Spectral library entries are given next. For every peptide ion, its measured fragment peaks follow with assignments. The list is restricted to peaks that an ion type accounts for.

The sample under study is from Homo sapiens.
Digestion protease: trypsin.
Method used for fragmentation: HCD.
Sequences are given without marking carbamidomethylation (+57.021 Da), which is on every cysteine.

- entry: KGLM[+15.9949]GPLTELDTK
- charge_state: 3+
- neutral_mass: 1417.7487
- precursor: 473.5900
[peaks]
m/z=127.087, I=8 (int. GP-CO)
m/z=129.102, I=63 (y1-H2O)
m/z=130.087, I=14 (y1-NH3)
m/z=143.118, I=28 (int. GL-CO)
m/z=147.113, I=23 (y1)
m/z=155.082, I=11 (int. GP)
m/z=171.113, I=6 (int. GL)
m/z=197.129, I=8 (int. LT-H2O)
m/z=201.124, I=15 (int. LD-CO)
m/z=203.103, I=12 (int. TE-CO)
m/z=215.139, I=6 (int. LT)
m/z=217.082, I=7 (int. DT)
m/z=223.625, I=11 (b4++)
m/z=229.117, I=6 (int. LD)
m/z=230.150, I=26 (y2-H2O)
m/z=231.098, I=16 (int. TE)
m/z=248.161, I=91 (y2)
m/z=252.135, I=7 (b5++)
m/z=299.208, I=7 (b3)
m/z=300.663, I=5 (b6++)
m/z=345.176, I=6 (y3-H2O)
m/z=363.187, I=18 (y3)
m/z=375.170, I=7 (int. GLM[+15.9949]G)
m/z=382.245, I=16 (b4-CH4SO)
m/z=439.267, I=26 (b5-CH4SO)
m/z=458.259, I=5 (y4-H2O)
m/z=459.209, I=5 (int. TELD)
m/z=463.244, I=8 (b9-H2O++)
m/z=475.269, I=6 (a5)
m/z=476.272, I=33 (y4)
m/z=485.253, I=8 (b5-H2O)
m/z=486.243, I=5 (b5-NH3)
m/z=503.265, I=100 (b5)
m/z=536.320, I=6 (b6-CH4SO)
m/z=587.305, I=9 (y5-H2O)
m/z=600.320, I=6 (b6)
m/z=605.311, I=22 (y5)
m/z=649.404, I=14 (b7-CH4SO)
m/z=706.361, I=34 (y6)
m/z=713.400, I=13 (b7)
Assignment confidence: high, 99%

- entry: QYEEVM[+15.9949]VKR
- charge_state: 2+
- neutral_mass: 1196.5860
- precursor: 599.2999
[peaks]
m/z=136.076, I=4 (immonium Y)
m/z=175.119, I=18 (y1)
m/z=241.081, I=4 (int. EE-H2O)
m/z=259.092, I=7 (int. EE)
m/z=264.134, I=16 (a2)
m/z=274.118, I=9 (b2-H2O)
m/z=275.101, I=10 (b2-NH3)
m/z=292.129, I=6 (b2)
m/z=303.214, I=8 (y2)
m/z=324.696, I=3 (y5++)
m/z=380.213, I=3 (y6-H2O++)
m/z=389.217, I=2 (y6++)
m/z=402.282, I=9 (y3)
m/z=403.161, I=4 (b3-H2O)
m/z=404.145, I=10 (b3-NH3)
m/z=421.173, I=4 (b3)
m/z=444.735, I=4 (y7-H2O++)
m/z=453.739, I=5 (y7++)
m/z=485.320, I=15 (y4-CH4SO)
m/z=532.203, I=4 (b4-H2O)
m/z=533.187, I=9 (b4-NH3)
m/z=535.271, I=5 (y8++)
m/z=549.318, I=14 (y4)
m/z=567.301, I=3 (parent-CH4SO++)
m/z=584.390, I=9 (y5-CH4SO)
m/z=590.295, I=79 (parent-H2O++)
m/z=590.791, I=100 (parent-NH3++)
m/z=631.274, I=2 (b5-H2O)
m/z=632.258, I=4 (b5-NH3)
m/z=648.385, I=14 (y5)
m/z=713.430, I=8 (y6-CH4SO)
m/z=777.427, I=14 (y6)
m/z=842.471, I=15 (y7-CH4SO)
m/z=888.458, I=3 (y7-H2O)
m/z=906.471, I=24 (y7)
m/z=1069.530, I=4 (y8)
Assignment confidence: high, 99%

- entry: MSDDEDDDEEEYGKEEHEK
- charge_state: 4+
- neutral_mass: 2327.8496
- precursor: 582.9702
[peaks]
m/z=102.056, I=100 (immonium E)
m/z=104.053, I=62 (immonium M)
m/z=110.072, I=8 (immonium H)
m/z=129.103, I=100 (y1-H2O)
m/z=130.087, I=17 (y1-NH3)
m/z=136.076, I=44 (immonium Y)
m/z=147.113, I=33 (y1)
m/z=175.072, I=20 (int. SD-CO)
m/z=185.056, I=54 (int. SD-H2O)
m/z=186.124, I=8 (int. GK)
m/z=191.085, I=25 (a2)
m/z=203.066, I=61 (int. SD)
m/z=217.082, I=41 (int. DE-CO)
m/z=219.080, I=26 (b2)
m/z=231.062, I=53 (int. DD)
m/z=231.097, I=9 (int. EE-CO)
m/z=241.082, I=26 (int. EE-H2O)
m/z=245.077, I=53 (int. DE)
m/z=258.145, I=31 (y2-H2O)
m/z=259.093, I=29 (int. EE)
m/z=276.156, I=26 (y2)
m/z=300.083, I=8 (int. SDD-H2O)
m/z=318.093, I=35 (int. SDD)
m/z=334.107, I=16 (b3)
m/z=342.093, I=17 (int. DDE-H2O)
m/z=360.103, I=26 (int. DDE)
m/z=374.120, I=9 (int. DEE)
m/z=413.216, I=32 (y3)
m/z=428.713, I=17 (y7++)
m/z=447.136, I=21 (int. SDDE)
m/z=449.134, I=55 (b4)
m/z=510.244, I=57 (y8++)
m/z=542.258, I=18 (y4)
m/z=565.760, I=35 (y9-H2O++)
m/z=574.765, I=34 (y9++)
m/z=578.176, I=32 (b5)
m/z=630.281, I=65 (y10-H2O++)
m/z=639.285, I=57 (y10++)
m/z=671.301, I=44 (y5)
m/z=693.204, I=30 (b6)
m/z=694.803, I=43 (y11-H2O++)
m/z=703.805, I=30 (y11++)
m/z=704.309, I=31 (y11++ iso1)
m/z=752.315, I=8 (y12-H2O++)
m/z=761.322, I=33 (y12++)
m/z=808.229, I=16 (b7)
m/z=818.834, I=38 (y13++)
m/z=856.421, I=61 (y7)
m/z=923.253, I=12 (b8)
m/z=1019.482, I=37 (y8)
m/z=1148.523, I=8 (y9)
Assignment confidence: high, 99%

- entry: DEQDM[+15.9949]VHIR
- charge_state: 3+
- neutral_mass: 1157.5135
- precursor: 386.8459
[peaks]
m/z=110.072, I=24 (immonium H)
m/z=158.093, I=4 (y1-NH3)
m/z=175.119, I=59 (y1)
m/z=213.135, I=35 (y3++)
m/z=217.082, I=70 (a2)
m/z=227.066, I=4 (b2-H2O)
m/z=237.135, I=4 (int. VH)
m/z=245.077, I=12 (b2)
m/z=251.150, I=4 (int. HI)
m/z=262.670, I=13 (y4++)
m/z=263.071, I=9 (int. DM[+15.9949])
m/z=271.177, I=5 (y2-NH3)
m/z=288.204, I=59 (y2)
m/z=304.187, I=11 (y5-CH4SO++)
m/z=336.187, I=8 (y5++)
m/z=361.702, I=8 (y6-CH4SO++)
m/z=381.175, I=3 (parent-NH3+++)
m/z=393.701, I=9 (y6++)
m/z=425.263, I=100 (y3)
m/z=448.724, I=14 (y7-H2O++)
m/z=449.222, I=14 (y7-NH3++)
m/z=524.331, I=43 (y4)
m/z=607.370, I=16 (y5-CH4SO)
m/z=722.391, I=9 (y6-CH4SO)
Assignment confidence: high, 99%

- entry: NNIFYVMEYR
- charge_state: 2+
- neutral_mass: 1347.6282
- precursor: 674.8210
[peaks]
m/z=102.056, I=7 (immonium E)
m/z=104.053, I=6 (immonium M)
m/z=120.081, I=49 (immonium F)
m/z=136.076, I=22 (immonium Y)
m/z=158.093, I=4 (y1-NH3)
m/z=175.119, I=23 (y1)
m/z=200.139, I=7 (int. NI-CO)
m/z=201.098, I=8 (a2)
m/z=212.067, I=24 (b2-NH3)
m/z=228.135, I=5 (int. NI)
m/z=229.094, I=90 (b2)
m/z=311.138, I=4 (int. FY)
m/z=314.183, I=6 (a3)
m/z=321.156, I=4 (y2-NH3)
m/z=325.151, I=20 (b3-NH3)
m/z=338.183, I=22 (y2)
m/z=342.178, I=37 (b3)
m/z=360.157, I=7 (int. VME)
m/z=467.226, I=4 (y3)
m/z=598.265, I=18 (y4)
m/z=697.333, I=27 (y5)
m/z=860.398, I=57 (y6)
m/z=1007.467, I=100 (y7)
m/z=1120.550, I=19 (y8)
Assignment confidence: high, 99%